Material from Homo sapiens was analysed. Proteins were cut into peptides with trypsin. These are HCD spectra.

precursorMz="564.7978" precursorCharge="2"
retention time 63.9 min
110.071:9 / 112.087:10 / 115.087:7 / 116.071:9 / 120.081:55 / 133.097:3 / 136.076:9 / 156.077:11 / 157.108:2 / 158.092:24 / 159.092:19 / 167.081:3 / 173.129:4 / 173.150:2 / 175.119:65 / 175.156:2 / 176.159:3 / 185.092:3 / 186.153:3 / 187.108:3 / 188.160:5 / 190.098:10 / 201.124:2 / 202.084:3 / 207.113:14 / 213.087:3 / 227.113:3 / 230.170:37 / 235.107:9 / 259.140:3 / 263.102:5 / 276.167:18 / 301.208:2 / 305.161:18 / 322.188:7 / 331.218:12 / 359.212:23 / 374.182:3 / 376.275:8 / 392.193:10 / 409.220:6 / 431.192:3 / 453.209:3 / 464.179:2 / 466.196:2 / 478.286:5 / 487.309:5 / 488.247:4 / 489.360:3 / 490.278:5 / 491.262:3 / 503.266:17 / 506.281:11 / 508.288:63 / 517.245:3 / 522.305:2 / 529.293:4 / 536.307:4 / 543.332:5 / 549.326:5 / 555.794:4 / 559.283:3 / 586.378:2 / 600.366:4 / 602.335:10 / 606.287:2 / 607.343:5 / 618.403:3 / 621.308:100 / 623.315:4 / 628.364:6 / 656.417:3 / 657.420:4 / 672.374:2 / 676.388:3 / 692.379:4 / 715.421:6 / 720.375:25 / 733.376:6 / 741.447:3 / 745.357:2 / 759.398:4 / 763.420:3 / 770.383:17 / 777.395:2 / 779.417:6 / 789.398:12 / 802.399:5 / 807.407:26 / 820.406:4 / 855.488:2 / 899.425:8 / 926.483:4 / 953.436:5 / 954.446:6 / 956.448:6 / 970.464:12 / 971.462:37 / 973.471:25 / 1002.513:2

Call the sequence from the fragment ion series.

Precursor m/z 564.7978, charge 2+, neutral mass 1127.581 Da.

y ladder, read from the C-terminal end, beginning with water plus a proton (19.018):
y1 175.119: +156.101 = R
y2 322.188: +147.069 = F
y3 409.220: +87.032 = S
y4 508.288: +99.068 = V
y5 623.315: +115.027 = D
y6 770.383: +147.068 = F
MH+ - last y ion: 358.21 = E with the terminal +229.16

b series (read from the N-terminus; start 1.007, a proton):
b1 359.212: +358.205 = E with the terminal +229.16
b2 506.281: +147.069 = F
b3 621.308: +115.027 = D
b4 720.375: +99.067 = V
b5 807.407: +87.032 = S
Step from the last b ion to MH+ less water: 303.17 = a gap (could be F + R, in either order)

The peptide matched here is [TMT6plex]-EFDVSFR; its mass is calculated as 1127.581 Da.

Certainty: near certain
Labelled peaks: 175.119 (y1), 322.188 (y2), 409.220 (y3), 508.288 (y4), 623.315 (y5), 770.383 (y6), 359.212 (b1), 506.281 (b2), 621.308 (b3), 720.375 (b4), 807.407 (b5), 157.108 (y1-H2O), 158.092 (y1-NH3), 305.161 (y2-NH3), 392.193 (y3-NH3), 490.278 (y4-H2O), 491.262 (y4-NH3), 606.287 (y5-NH3), 789.398 (b5-H2O), 331.218 (a1), 478.286 (a2), 692.379 (a4), 779.417 (a5), 555.794 (precursor-H2O 2+), 187.108 (internal-VS), 207.113 (internal-SF-CO), 235.107 (internal-SF), 263.102 (internal-FD), 112.087 (imm. R-NH3), 120.081 (imm. F), 230.170 (cleaved tag)